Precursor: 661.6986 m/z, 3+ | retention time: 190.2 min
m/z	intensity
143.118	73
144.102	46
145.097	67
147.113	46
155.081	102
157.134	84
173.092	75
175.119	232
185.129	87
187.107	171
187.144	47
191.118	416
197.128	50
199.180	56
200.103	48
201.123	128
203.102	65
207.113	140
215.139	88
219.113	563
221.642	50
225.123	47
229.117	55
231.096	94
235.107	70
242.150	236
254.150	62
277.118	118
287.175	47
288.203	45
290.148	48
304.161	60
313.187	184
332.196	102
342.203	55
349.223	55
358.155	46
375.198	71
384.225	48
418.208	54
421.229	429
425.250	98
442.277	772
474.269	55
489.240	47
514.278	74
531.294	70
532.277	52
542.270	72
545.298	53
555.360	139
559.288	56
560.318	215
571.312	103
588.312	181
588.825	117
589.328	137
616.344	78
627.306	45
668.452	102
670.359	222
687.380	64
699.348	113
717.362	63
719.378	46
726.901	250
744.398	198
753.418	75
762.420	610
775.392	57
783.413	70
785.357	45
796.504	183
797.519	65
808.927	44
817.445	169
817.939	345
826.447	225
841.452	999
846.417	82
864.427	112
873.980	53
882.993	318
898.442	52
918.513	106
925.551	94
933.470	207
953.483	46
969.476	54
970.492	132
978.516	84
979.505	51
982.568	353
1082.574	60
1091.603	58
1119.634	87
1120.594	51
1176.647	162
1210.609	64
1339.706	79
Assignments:
y1	175.119
y2	288.203
y4	442.277
y4 2+	221.642
y5	555.360
y6	668.452
y8	796.504
y9	925.551
y10	982.568
y11	1119.634
y11 2+	560.318
y12	1176.647
y12 2+	588.825
y13	1339.706
y13 2+	670.359
y14 2+	726.901
y15 2+	762.420
y16 2+	826.447
y17 2+	882.993
y18 2+	918.513
b2	219.113
b3	332.196
b5	531.294
y4-NH3	425.250
y15-H2O 2+	753.418
y16-H2O 2+	817.445
y16-NH3 2+	817.939
y17-H2O 2+	873.980
a2	191.118
int. PG	155.081
int. AL-CO	157.134
int. AL	185.129
int. QA	200.103
int. LQ	242.150
int. ALQ	313.187
int. YGH	358.155
int. ALQA	384.225
y12 2+ M+1	589.328
y8 M+1	797.519
Top hit: FALQALYGHGEGALIPGIR
Estimated probability: 0.99
Competing matches: none close
Modifications: none | Molecular formula: C92H143N25O24 | Calculated mass: 1982.0738 Da | Matched intensity: 55% | Backbone bonds with an ion: 16 of 18 | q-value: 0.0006 | Neutral mass: 1982.074 Da | Residues the ladder does not order: G12-A13, P16-G17

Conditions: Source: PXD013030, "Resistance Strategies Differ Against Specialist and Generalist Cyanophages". Recorded for this sample: organism: Synechococcus; treatment: cyanophage infection. The protease here was trypsin. MS instrument: Q Exactive | fragmentation: HCD.